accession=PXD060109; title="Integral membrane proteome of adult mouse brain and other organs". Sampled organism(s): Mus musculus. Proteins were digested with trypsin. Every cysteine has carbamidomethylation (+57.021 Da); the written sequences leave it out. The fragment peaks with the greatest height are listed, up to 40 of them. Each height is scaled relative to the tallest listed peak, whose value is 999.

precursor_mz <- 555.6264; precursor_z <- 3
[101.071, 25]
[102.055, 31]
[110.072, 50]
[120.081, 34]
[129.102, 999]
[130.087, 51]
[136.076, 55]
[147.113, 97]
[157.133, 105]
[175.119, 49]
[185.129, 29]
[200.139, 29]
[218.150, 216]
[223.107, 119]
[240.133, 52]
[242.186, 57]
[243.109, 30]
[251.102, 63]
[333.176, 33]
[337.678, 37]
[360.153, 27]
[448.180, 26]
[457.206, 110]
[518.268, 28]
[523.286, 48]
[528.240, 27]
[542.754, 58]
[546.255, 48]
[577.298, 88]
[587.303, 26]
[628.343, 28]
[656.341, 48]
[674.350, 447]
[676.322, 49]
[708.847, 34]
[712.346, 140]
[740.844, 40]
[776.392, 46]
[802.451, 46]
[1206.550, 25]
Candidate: LKSYENQKPPFDAK
Probability: 0.99
PTMs: none
Formula: C76H117N19O23
Calculated monoisotopic mass: 1663.8570 Da
Backbone bonds with an ion: 9 of 13
Protein: NADPH--cytochrome P450 reductase (Por, P37040)
Protein's organism: Mus musculus
Assigned peaks: y1+ at 147.113, y2+ at 218.150, y3+ at 333.176, y5+ at 577.298, y6+ at 674.350, y6++ at 337.678, y7+ at 802.451, y10++ at 587.303, y12++ at 712.346, y13++ at 776.392, b2+ at 242.186, y1-H2O+ at 129.102, y1-NH3+ at 130.087, y2-H2O+ at 200.139, y6-H2O+ at 656.341, internal SY-CO at 223.107, internal NQ at 243.109, internal SY at 251.102, internal PFD at 360.153, internal PPFD at 457.206, imm. Q at 101.071, imm. E at 102.055, imm. F at 120.081, imm. Y at 136.076